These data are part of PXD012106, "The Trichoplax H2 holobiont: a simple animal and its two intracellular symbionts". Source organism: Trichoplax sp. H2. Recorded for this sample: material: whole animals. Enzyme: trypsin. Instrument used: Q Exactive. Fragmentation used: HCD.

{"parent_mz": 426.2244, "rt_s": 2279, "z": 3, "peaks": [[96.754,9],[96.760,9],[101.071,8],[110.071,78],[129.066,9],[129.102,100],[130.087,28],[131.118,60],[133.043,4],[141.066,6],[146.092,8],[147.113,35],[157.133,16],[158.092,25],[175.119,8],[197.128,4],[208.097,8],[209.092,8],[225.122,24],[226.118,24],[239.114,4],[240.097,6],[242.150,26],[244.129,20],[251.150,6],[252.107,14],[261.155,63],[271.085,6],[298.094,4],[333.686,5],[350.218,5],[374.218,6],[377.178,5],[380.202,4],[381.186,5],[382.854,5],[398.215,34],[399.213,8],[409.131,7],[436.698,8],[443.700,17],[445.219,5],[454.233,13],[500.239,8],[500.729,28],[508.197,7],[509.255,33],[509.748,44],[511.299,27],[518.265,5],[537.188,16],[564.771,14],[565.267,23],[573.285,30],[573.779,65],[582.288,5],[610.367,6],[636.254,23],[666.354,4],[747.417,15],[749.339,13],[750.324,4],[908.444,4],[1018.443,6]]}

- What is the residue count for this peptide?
  Number of residues: 10.

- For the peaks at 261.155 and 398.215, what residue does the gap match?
  The distance between the peaks is 137.060, which fits the residue mass of histidine (H), 137.059.

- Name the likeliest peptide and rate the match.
  IQQC(+57.02)HVLHNK (99%)

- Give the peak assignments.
  101.071 imm Q
110.071 imm H
129.102 y1-18
130.087 y1-17
133.043 imm C(cam)
147.113 y1
225.122 b2-17
242.150 b2
244.129 y2-17
251.150 int LH
252.107 int HN
261.155 y2
298.094 int C(+57.02)H
350.218 int HVL
374.218 y6^2
380.202 y3-18
381.186 y3-17
398.215 y3
454.233 y7^2
500.239 b8-17^2
509.748 y8-17^2
511.299 y4
518.265 y8^2
573.779 y9-17^2
582.288 y9^2
610.367 y5
747.417 y6
749.339 b6-17